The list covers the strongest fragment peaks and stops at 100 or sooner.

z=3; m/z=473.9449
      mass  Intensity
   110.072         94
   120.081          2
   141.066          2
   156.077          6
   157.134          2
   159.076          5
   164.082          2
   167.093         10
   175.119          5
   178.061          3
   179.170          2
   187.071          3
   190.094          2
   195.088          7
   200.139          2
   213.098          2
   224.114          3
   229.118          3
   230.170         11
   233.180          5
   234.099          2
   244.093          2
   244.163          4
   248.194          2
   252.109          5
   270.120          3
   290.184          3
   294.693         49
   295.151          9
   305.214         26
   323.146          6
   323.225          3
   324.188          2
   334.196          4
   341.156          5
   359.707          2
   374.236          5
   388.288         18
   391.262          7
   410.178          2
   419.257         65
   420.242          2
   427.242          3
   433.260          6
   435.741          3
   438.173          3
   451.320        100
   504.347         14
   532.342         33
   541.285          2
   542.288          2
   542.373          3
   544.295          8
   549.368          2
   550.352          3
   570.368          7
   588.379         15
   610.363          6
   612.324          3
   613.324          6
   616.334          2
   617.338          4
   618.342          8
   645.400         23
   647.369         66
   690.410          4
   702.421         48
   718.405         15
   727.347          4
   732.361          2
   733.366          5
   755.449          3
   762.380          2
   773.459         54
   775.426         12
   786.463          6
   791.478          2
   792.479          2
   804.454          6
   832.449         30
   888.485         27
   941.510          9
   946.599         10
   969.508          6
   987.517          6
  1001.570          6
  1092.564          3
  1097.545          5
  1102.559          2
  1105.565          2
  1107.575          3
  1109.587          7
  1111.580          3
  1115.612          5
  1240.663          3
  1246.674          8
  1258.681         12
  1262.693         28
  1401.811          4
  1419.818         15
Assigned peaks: 110.072 -> H immonium; 159.076 -> int(N(+0.98)A-CO); 167.093 -> int(GH-CO); 187.071 -> int(N(+0.98)A); 195.088 -> int(GH); 229.118 -> int(IN(+0.98)); 244.093 -> int(N(+0.98)AG); 252.109 -> int(GGH); 294.693 -> y2++; 305.214 -> intact tag; 323.146 -> int(AGGH); 391.262 -> a1; 419.257 -> b1; 451.320 -> y1; 504.347 -> a2; 532.342 -> b2; 570.368 -> y2-H2O; 588.379 -> y2; 645.400 -> y3; 647.369 -> b3; 690.410 -> a4; 702.421 -> y4; 718.405 -> b4; 773.459 -> y5; 775.426 -> b5; 804.454 -> a6; 832.449 -> b6; 888.485 -> y6; 941.510 -> a7; 969.508 -> b7; 1001.570 -> y7; 1419.818 -> precursor
Top hit: (+304.21)-NIN(+0.98)AGGHK(+304.21)
Match confidence: 99%
Cleavages seen: 7 of 7 | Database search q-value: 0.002 | Observed mass: 1418.813 Da | Stretches of unproven order: none

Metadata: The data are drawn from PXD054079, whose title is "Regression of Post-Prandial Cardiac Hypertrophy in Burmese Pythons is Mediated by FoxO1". Species of origin: Python bivittatus. Sample details: material: heart ventricle tissue; mixed: pooled feeding timepoints (TMT multiplex). Digested with trypsin. Acquisition instrument: Q Exactive HF-X. The peak lists were processed by MaxQuant, which moves fragments of known charge to their 1+ m/z.